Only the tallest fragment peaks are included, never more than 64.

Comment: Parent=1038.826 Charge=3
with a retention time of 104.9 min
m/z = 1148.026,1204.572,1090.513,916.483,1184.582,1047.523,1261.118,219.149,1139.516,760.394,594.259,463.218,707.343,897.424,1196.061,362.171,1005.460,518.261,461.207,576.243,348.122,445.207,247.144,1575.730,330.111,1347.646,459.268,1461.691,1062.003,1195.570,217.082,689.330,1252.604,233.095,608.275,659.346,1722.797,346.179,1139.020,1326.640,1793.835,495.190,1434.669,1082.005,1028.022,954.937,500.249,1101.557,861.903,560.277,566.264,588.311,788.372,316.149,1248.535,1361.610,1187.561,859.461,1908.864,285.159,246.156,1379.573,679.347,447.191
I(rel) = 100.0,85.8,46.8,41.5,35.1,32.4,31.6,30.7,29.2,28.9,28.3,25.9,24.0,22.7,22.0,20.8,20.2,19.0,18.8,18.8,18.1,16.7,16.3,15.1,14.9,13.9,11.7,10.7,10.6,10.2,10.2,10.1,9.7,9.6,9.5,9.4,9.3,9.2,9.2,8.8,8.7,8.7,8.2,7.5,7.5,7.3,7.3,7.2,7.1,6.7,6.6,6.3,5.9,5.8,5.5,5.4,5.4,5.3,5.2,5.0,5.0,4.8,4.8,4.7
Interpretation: FVDTMIIDGLTDAFNNYHMGVTAENVAR (confident, 99%)
Mods: none
Calculated monoisotopic mass: 3113.4587 Da
Intensity explained: 91%
Cleavages seen: 24 of 27
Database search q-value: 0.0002
Order not fixed by the main ion series: F1-V2, N25-V26, A27-R28
Marked peaks: 217.082 [internal-DT]; 219.149 [a2]; 233.095 [internal-TM]; 246.156 [y2]; 247.144 [b2]; 316.149 [internal-VDT]; 330.111 [internal-DTM-H2O]; 346.179 [internal-TMI]; 348.122 [internal-DTM]; 362.171 [b3]; 445.207 [b4-H2O]; 447.191 [internal-VDTM]; 459.268 [y4]; 461.207 [internal-DTMI]; 463.218 [b4]; 566.264 [a5]; 576.243 [b5-H2O]; 588.311 [y5]; 594.259 [b5]; 659.346 [y6]; 679.347 [a6]; 689.330 [b6-H2O]; 707.343 [b6]; 760.394 [y7]; 788.372 [y14++]; 859.461 [y8]; 861.903 [y15++]; 897.424 [y16++]; 916.483 [y9]; 954.937 [y17++]; 1005.460 [y18++]; 1047.523 [y10]; 1062.003 [y19++]; 1082.005 [y20-NH3++]; 1090.513 [y20++]; 1139.020 [y21-H2O++]; 1139.516 [y21-NH3++]; 1148.026 [y21++]; 1184.582 [y11]; 1195.570 [y22-H2O++]; 1196.061 [y22-NH3++]; 1204.572 [y22++]; 1252.604 [y23-NH3++]; 1261.118 [y23++]; 1326.640 [y24++]; 1347.646 [y12]; 1434.669 [y26++]; 1461.691 [y13]; 1575.730 [y14]; 1722.797 [y15]; 1793.835 [y16]; 1908.864 [y17]

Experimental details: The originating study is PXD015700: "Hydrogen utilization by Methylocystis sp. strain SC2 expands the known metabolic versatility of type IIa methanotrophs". Species sampled: Methylocystis hydrogenophila. Conditions of this sample: strain: SC2; material: cells. Cleaved with trypsin. Instrument | Q Exactive.